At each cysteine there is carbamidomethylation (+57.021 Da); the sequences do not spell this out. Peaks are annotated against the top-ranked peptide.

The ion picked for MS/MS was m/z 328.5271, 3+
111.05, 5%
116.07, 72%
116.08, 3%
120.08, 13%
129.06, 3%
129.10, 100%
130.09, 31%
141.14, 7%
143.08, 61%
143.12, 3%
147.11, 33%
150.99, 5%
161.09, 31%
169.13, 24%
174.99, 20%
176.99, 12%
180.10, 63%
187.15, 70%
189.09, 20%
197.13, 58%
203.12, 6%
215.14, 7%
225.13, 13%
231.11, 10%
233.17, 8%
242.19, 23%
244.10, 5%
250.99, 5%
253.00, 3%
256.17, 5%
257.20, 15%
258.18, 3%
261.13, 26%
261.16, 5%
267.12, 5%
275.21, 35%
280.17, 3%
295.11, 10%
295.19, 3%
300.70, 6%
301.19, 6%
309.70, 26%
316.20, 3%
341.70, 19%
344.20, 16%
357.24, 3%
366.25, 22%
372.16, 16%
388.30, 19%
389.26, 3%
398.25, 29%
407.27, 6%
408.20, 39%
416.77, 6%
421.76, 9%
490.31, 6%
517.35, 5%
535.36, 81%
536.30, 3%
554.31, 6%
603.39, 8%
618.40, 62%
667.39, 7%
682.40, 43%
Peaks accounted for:
y1	147.11
y2	275.21
y3	388.30
y4	535.36
y5	682.40
y5++	341.70
y6++	398.25
b2	189.09
y1-H2O	129.10
y1-NH3	130.09
y2-H2O	257.20
y2-NH3	258.18
y4-H2O	517.35
y5-CH4SO	618.40
y5-CH4SO++	309.70
y6-CH4SO++	366.25
a2	161.09
FLK internal	389.26
LM[+15.9949]F internal	408.20
M[+15.9949]FLK internal	536.30
imm F	120.08
Proposed peptide: STLM[+15.9949]FLKK
ID confidence: 99%
Modified residues: oxidation on M4; Molecular formula: C45H78N10O12S; Share of listed intensity explained: 50%; Cleavages seen: 6 of 7; Observed mass: 982.559 Da

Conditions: The sample under study is from Homo sapiens. Protease used: trypsin. Frag. method: HCD.